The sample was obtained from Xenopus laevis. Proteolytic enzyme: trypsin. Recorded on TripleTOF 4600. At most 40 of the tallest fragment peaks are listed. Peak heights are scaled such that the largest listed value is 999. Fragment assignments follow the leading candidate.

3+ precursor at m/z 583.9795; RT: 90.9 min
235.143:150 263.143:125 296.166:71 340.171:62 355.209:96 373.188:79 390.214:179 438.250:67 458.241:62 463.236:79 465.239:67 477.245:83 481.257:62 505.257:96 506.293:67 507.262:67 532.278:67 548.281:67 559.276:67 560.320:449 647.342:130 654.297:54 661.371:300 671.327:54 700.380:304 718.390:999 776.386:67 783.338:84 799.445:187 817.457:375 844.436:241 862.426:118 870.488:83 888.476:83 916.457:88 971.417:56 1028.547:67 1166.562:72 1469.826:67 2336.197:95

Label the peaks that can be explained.
390.214 y3 +NTR, 560.320 y5 +GL, 661.371 y6 +T, 718.390 y7 +G, 817.457 y8 +V, 888.476 y9 +A, 263.143 b2 +VY, 505.257 b4 +EL, 647.342 b6 +AA, 862.426 b9 +GGT, 373.188 y3-NH3, 700.380 y7-H2O, 799.445 y8-H2O, 870.488 y9-H2O, 1028.547 y11-H2O, 844.436 b9-H2O, 235.143 a2

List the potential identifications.
VYELAAGGTAVGTGLNTR, 99%

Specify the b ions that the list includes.
b2, b4, b6 and b9.